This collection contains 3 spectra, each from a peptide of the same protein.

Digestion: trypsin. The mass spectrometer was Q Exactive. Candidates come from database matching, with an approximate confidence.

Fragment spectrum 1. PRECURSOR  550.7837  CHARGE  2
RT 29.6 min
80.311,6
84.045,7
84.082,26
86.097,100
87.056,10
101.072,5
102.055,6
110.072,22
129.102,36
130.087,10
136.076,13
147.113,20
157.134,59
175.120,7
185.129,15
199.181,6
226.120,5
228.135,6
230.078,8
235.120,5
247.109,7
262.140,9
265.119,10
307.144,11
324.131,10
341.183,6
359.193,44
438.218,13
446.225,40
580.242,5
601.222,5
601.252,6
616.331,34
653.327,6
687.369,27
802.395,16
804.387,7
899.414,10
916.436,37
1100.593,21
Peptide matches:
- ALNDAGISPDK (0.99)
What each peak is:
147.113,y1
262.140,y2
359.193,y3
446.225,y4
616.331,y6
687.369,y7
802.395,y8
916.436,y9
185.129,b2
129.102,y1-H2O
130.087,y1-NH3
341.183,y3-H2O
899.414,y9-NH3
157.134,a2
228.135,int. LN
230.078,int. ND
84.082,imm. K-NH3
86.097,imm. L/I
87.056,imm. N

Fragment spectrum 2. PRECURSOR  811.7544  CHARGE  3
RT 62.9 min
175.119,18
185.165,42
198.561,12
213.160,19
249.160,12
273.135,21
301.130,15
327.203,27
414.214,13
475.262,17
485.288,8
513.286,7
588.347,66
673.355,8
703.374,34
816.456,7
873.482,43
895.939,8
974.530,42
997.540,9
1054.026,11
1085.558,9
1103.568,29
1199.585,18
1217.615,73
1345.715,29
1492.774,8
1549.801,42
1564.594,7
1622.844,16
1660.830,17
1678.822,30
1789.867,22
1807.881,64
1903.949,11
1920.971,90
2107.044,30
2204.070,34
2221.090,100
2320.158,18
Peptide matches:
- IVNWLEEGFKNETGIDLGKDR (0.99)
What each peak is:
175.119,y1
475.262,y4
588.347,y5
703.374,y6
816.456,y7
873.482,y8
974.530,y9
1103.568,y10
1217.615,y11
1345.715,y12
673.355,y12²⁺
1492.774,y13
1549.801,y14
1807.881,y16
1920.971,y17
2107.044,y18
1054.026,y18²⁺
2221.090,y19
2320.158,y20
213.160,b2
327.203,b3
513.286,b4
1085.558,y10-H2O
1660.830,y15-H2O
1789.867,y16-H2O
895.939,y16-NH3²⁺
1903.949,y17-NH3
2204.070,y19-NH3
185.165,a2
485.288,a4
273.135,int. NW-CO
301.130,int. NW
414.214,int. NWL

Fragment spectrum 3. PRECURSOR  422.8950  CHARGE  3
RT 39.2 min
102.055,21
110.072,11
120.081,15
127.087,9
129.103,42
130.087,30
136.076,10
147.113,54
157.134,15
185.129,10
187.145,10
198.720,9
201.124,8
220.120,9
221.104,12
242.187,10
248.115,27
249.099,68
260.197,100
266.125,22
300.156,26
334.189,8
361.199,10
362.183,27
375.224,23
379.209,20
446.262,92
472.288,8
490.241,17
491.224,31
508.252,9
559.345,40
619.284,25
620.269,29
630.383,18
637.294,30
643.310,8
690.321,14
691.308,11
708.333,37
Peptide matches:
- QHIEEAIADLK (0.99)
What each peak is:
147.113,y1
260.197,y2
375.224,y3
446.262,y4
559.345,y5
630.383,y6
266.125,b2
379.209,b3
508.252,b4
637.294,b5
708.333,b6
129.103,y1-H2O
130.087,y1-NH3
242.187,y2-H2O
248.115,b2-H2O
249.099,b2-NH3
361.199,b3-H2O
362.183,b3-NH3
490.241,b4-H2O
491.224,b4-NH3
619.284,b5-H2O
620.269,b5-NH3
690.321,b6-H2O
691.308,b6-NH3
157.134,int. AI-CO
185.129,int. AI
300.156,int. IAD
102.055,imm. E
110.072,imm. H

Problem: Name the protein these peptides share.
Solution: Chaperone protein DnaK (dnaK, A0A0B7GVT9, Treponema phagedenis).

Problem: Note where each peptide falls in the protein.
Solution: IVNWLEEGFKNETGIDLGKDR (230-250), ALNDAGISPDK (317-327), QHIEEAIADLK (557-567).

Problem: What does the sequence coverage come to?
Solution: Of 637 residues, they cover 43 (7%).